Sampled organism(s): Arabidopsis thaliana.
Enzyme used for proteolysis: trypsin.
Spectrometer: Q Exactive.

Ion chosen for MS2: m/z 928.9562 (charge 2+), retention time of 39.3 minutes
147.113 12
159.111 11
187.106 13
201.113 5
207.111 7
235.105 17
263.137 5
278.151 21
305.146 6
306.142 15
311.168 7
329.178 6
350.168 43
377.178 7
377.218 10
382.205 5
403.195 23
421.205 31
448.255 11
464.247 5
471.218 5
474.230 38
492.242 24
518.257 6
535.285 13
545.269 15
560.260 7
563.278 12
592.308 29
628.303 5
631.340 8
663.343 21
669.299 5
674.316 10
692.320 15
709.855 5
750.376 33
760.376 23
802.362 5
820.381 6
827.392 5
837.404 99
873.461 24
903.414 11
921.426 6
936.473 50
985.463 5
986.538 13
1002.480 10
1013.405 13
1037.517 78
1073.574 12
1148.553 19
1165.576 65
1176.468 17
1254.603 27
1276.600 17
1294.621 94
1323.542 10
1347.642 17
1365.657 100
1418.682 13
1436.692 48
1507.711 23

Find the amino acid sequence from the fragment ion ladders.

Precursor record: m/z 928.9562 | charge 2+ | neutral mass 1855.898 Da.

y ladder, starting at 19.018 for water plus a proton, read from the C-terminus:
y1 147.113: +128.095 = K
y2 278.151: +131.038 = M
y3 377.218: +99.067 = V
y4 448.255: +71.037 = A
y5 535.285: +87.030 = S
y6 592.308: +57.023 = G
y7 663.343: +71.035 = A
y8 750.376: +87.033 = S
y9 837.404: +87.028 = S
y10 936.473: +99.069 = V
y11 1037.517: +101.044 = T
y12 1165.576: +128.059 = Q
y13 1294.621: +129.045 = E
y14 1365.657: +71.036 = A
y15 1436.692: +71.035 = A
How far from the last y ion to MH+? 420.21 = an unread stretch

From the N-terminus, the b series, with one proton (1.007) as its origin:
b ion 187.106: +186.099 = perhaps W, or S + V (order unknown)
b ion 350.168: +163.062 = Y
b ion 421.205: +71.037 = A
b ion 492.242: +71.037 = A
b ion 563.278: +71.036 = A
b ion 692.320: +129.042 = E
b ion 820.381: +128.061 = Q
b ion 921.426: +101.045 = T

The steps fix <gap 186.099>YAAAEQTVSSAGSAVMK, where a mass stands for residues that they leave open.

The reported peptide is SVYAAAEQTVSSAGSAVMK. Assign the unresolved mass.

Gap 186.099 -> SV (186.100)
The peptide's calculated mass is 1855.899 Da.

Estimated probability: 0.99
Fragment matches:
mz,ion
147.11,y1
159.11,a2
187.11,b2
207.11,internal YA-CO
235.11,internal YA
263.14,internal VY
278.15,y2
306.14,internal YAA
311.17,internal QTV-H2O
329.18,internal QTV
350.17,b3
377.18,internal YAAA
377.22,y3
403.20,b4-H2O
421.21,b4
448.26,y4
464.25,a5
474.23,b5-H2O
492.24,b5
518.26,y5-NH3
535.29,y5
545.27,b6-H2O
563.28,b6
592.31,y6
663.34,y7
692.32,b7
750.38,y8
802.36,b8-H2O
820.38,b8
827.39,y17-NH3++
837.40,y9
903.41,b9-H2O
921.43,b9
936.47,y10
1002.48,b10-H2O
1037.52,y11
1148.55,y12-NH3
1165.58,y12
1276.60,y13-H2O
1294.62,y13
1347.64,y14-H2O
1365.66,y14
1418.68,y15-H2O
1436.69,y15